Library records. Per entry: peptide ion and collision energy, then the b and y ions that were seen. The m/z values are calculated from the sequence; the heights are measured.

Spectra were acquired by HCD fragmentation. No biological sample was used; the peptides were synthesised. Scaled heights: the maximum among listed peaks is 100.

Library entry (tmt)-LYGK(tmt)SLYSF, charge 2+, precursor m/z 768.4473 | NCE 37
166.0863 7 y1
253.1183 9 y2
343.2543 85 b1
460.8021 23 b4 2+
504.3181 74 b5 2+
506.3176 37 b2
560.8602 100 b6 2+
563.3391 17 b3
642.3918 89 b7 2+
685.9078 40 b8 2+
920.5970 8 b4
973.5556 9 y6
1007.6290 6 b5
1030.5770 37 y7
1120.7130 5 b6
1193.6404 54 y8

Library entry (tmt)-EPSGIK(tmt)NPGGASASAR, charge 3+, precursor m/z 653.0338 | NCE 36
175.1190 25 y1
246.1561 1 y2
333.1881 2 y3
359.2128 55 b1
387.1987 4 y9 2+
404.2252 2 y4
491.2572 2 y5
535.8342 19 b6 2+
543.2976 2 b3
592.8556 49 b7 2+
600.3190 6 b4
619.3158 4 y7
622.8491 12 y11 2+
641.3820 2 b8 2+
669.8927 6 b9 2+
676.3373 5 y8
679.3911 2 y12 2+
698.4034 7 b10 2+
707.9019 7 y13 2+
713.4031 6 b5
733.9220 7 b11 2+
751.4178 5 y14 2+
773.3900 38 y9
777.4380 10 b12 2+
799.9442 100 y15 2+
812.9566 11 b13 2+
856.4726 14 b14 2+
887.4330 13 y10
891.9911 17 b15 2+
1244.6909 2 y11

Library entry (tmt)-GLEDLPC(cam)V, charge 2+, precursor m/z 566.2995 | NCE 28
118.0863 1 y1
278.1169 8 y2
375.1697 65 y3
400.2757 1 b2
529.3184 2 b3
644.3453 47 b4
757.4293 100 b5
1014.5128 4 b7

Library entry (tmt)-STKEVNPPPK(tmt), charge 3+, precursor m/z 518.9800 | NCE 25
237.1679 2 y2 2+
285.6943 18 y3 2+
334.2206 100 y4 2+
338.1974 6 b4 2+
376.2757 5 y1
387.7316 7 b5 2+
391.2421 15 y5 2+
444.7531 8 b6 2+
473.3285 16 y2
493.2794 8 b7 2+
541.8058 6 b8 2+
546.3448 3 b3
570.3813 29 y3
667.4340 36 y4
675.3875 9 b4
774.4559 18 b5
781.4769 16 y5
888.4988 45 b6

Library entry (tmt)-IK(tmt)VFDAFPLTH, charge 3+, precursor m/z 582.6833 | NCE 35
156.0768 66 y1
257.1244 27 y2
343.2543 2 b1
350.7597 3 b2 2+
400.2939 5 b3 2+
467.2613 8 y4
473.8281 5 b4 2+
531.3416 57 b5 2+
566.8602 65 b6 2+
640.3943 100 b7 2+
688.9208 17 b8 2+
745.4628 12 b9 2+
795.9866 5 b10 2+
799.5806 1 b3
1061.6759 4 b5
1132.7130 5 b6
1279.7815 8 b7

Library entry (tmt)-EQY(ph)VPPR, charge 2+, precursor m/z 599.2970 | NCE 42
175.1190 100 y1
272.1717 24 y2
359.2128 34 b1
369.2245 66 y3
468.2929 8 y4
487.2714 57 b2
730.3010 87 b3
829.3694 57 b4
839.3811 10 y6

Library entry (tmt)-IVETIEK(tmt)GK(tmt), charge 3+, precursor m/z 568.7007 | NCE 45
343.2543 100 b1
376.2757 73 y1
395.7812 18 y3 2+
433.2972 62 y2
442.3227 37 b2
460.3025 9 y4 2+
516.8445 7 y5 2+
567.3683 13 y6 2+
571.3653 59 b3
631.8896 9 y7 2+
672.4130 46 b4
681.4238 22 y8 2+
785.4970 16 b5
790.5551 11 y3
914.5396 26 b6
919.5977 11 y4
1032.6818 6 y5
1133.7294 11 y6
1262.7720 6 y7

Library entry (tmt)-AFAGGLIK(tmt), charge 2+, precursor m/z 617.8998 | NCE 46
301.2073 43 b1
376.2757 100 y1
448.2757 25 b2
489.3598 24 y2
519.3129 16 b3
576.3343 12 b4
602.4438 6 y3
633.3558 30 b5
659.4653 3 y4
716.4868 14 y5
746.4398 19 b6
787.5239 9 y6
859.5239 8 b7
934.5923 6 y7

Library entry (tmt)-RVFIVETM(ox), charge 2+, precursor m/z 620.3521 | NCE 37
166.0532 100 y1
267.1009 64 y2
373.2498 44 b4 2+
386.2713 22 b1
422.7840 44 b5 2+
485.3397 8 b2
487.3052 72 b6 2+
537.8291 14 b7 2+
632.4081 22 b3
745.4922 61 b4
844.5606 40 b5
973.6032 41 b6

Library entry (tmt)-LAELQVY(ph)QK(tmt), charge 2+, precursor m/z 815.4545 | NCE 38
343.2543 90 b1
376.2757 66 y1
414.2914 56 b2
504.3343 32 y2
543.3340 100 b3
656.4180 44 b4
747.3640 37 y3
784.4766 57 b5
846.4324 24 y4
883.5450 26 b6
974.4910 2 y5
1087.5751 13 y6
1126.5747 8 b7
1216.6177 4 y7
1254.6333 6 b8
1287.6548 14 y8

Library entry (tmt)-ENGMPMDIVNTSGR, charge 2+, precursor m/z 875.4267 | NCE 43
175.1190 35 y1
232.1404 11 y2
319.1725 18 y3
359.2128 57 b1
420.2201 13 y4
473.2557 42 b2
530.2772 96 b3
534.2631 18 y5
633.3315 80 y6
661.3177 89 b4
746.4155 85 y7
861.4424 11 y8
1004.4379 100 b7
1089.5358 33 y10
1117.5220 11 b8
1391.6406 9 y13

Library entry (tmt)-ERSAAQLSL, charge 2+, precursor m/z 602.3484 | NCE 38
132.1019 6 y1
219.1339 19 y2
332.2180 1 y3
337.1952 2 b4 2+
359.2128 4 b1
372.7137 6 b5 2+
423.2456 11 y8 2+
436.7430 59 b6 2+
493.2850 22 b7 2+
515.3139 3 b2
536.8011 19 b8 2+
602.3459 100 b3
673.3831 1 b4
744.4202 4 b5
845.4839 2 y8
872.4788 11 b6
985.5628 2 b7
1072.5948 1 b8

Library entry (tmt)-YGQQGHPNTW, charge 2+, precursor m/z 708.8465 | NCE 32
205.0972 4 y1
306.1448 11 y2
393.2336 6 b1
420.1878 3 y3
450.2550 3 b2
450.7299 26 b6 2+
517.2405 36 y4
556.2778 26 b8 2+
578.3136 13 b3
606.8016 12 b9 2+
654.2994 2 y5
706.3721 21 b4
763.3936 54 b5
900.4525 100 b6
1024.4595 2 y9
1111.5482 2 b8

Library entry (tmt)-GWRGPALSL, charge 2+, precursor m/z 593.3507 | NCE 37
132.1019 34 y1
219.1339 91 y2
287.1917 16 b1
332.2180 9 y3
343.7004 19 b4 2+
392.2268 6 b5 2+
427.7454 72 b6 2+
473.2710 18 b2
484.2874 76 b7 2+
500.3079 9 y5
527.8034 100 b8 2+
557.3293 10 y6
629.3721 19 b3
686.3936 4 b4
713.4304 7 y7
783.4464 4 b5
854.4835 19 b6
899.5098 15 y8
967.5675 18 b7
1054.5995 6 b8